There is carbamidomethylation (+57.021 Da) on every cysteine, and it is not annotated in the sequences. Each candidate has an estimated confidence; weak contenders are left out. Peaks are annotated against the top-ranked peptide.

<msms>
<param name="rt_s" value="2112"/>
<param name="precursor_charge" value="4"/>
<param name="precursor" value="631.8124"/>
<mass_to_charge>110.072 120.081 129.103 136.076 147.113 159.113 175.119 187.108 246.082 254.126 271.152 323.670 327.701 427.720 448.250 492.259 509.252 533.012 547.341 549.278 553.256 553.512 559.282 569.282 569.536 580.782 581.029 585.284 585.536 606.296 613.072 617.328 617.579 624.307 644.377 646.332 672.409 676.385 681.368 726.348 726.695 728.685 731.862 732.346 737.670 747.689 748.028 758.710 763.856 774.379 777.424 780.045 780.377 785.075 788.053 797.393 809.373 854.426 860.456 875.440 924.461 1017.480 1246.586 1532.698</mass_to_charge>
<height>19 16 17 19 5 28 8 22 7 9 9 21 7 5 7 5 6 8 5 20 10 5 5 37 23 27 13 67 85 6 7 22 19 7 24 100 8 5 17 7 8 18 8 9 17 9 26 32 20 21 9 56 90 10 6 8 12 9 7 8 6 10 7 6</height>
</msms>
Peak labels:
- 110.072: Imm-H
- 120.081: Imm-F
- 129.103: y1-H2O
- 147.113: y1
- 159.113: a2
- 187.108: b2
- 547.341: y4
- 553.256: y14+++
- 585.284: y21++++
- 585.536: y21++++ isotope
- 676.385: y5
- 726.348: y12-H2O++
- 728.685: y19+++
- 731.862: y13-CH4SO++
- 732.346: b15++
- 747.689: y20+++
- 763.856: y13++
- 777.424: y6
- 780.045: y21+++
- 780.377: y21+++ isotope
- 924.461: y7
Proposed sequence: VSPGTRPTAMGSFSSHM[+15.9949]TEFPRK
Confidence: near certain, 99%
Modifications: oxidation on M17 | Theoretical neutral mass: 2523.1999 Da | Mass error: +8.2 ppm | Matched intensity: 45% | Bonds covered: 11 of 22 | Observed mass: 2523.220 Da | Order not shown by the fragments: V1-S2, T5-A9, G11-S15, F20-R22

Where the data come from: The sample analysed here came from Homo sapiens. Digestion protease: trypsin. MS2 fragmentation method: HCD.